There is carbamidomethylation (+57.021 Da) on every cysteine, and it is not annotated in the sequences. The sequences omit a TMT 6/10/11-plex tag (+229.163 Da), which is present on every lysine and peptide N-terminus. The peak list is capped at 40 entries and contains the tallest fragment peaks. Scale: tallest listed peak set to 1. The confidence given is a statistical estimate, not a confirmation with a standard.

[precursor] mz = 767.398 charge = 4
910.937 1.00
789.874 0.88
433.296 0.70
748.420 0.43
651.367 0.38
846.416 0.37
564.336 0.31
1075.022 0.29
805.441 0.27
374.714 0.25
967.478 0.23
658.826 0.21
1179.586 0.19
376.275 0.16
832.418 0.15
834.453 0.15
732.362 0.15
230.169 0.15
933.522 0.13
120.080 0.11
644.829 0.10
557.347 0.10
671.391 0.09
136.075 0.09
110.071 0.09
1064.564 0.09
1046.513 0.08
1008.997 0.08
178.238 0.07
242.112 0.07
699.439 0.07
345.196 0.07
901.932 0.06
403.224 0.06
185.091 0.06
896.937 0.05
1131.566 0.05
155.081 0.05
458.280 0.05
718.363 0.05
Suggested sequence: DIVNYVMDHFDIEITGGLGPSMGK
Probability correct: 0.99
Intensity explained: 94% | Backbone bonds with an ion: 22 of 23 | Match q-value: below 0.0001
Marked peaks: [(376.275, "y1 +K"), (433.296, "y2 +G"), (564.336, "y3 +M"), (651.367, "y4 +S"), (748.420, "y5 +P"), (374.714, "y5++"), (805.441, "y6 +G"), (403.224, "y6++"), (345.196, "b1 +D"), (458.280, "b2 +I"), (557.347, "b3 +V"), (671.391, "b4 +N"), (834.453, "b5 +Y"), (933.522, "b6 +V"), (1064.564, "b7 +M"), (1179.586, "b8 +D"), (658.826, "b9++ +H"), (732.362, "b10++ +F"), (789.874, "b11++ +D"), (846.416, "b12++ +I"), (910.937, "b13++ +E"), (967.478, "b14++ +I"), (1046.513, "b16++ +TG"), (1075.022, "b17++ +G"), (1131.566, "b18++ +L"), (901.932, "b13-H2O++"), (1008.997, "b15-H2O++"), (155.081, "int(GP)"), (185.091, "int(PS)"), (242.112, "int(GPS)"), (110.071, "H immonium"), (120.080, "F immonium"), (136.075, "Y immonium"), (230.169, "whole tag")]

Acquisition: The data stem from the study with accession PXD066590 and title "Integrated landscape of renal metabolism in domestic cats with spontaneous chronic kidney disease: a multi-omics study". Organism(s): Felis catus. Sample details: material: kidney cortex. The proteins had been digested by trypsin. Tandem mass spectra were obtained on Orbitrap Fusion Lumos.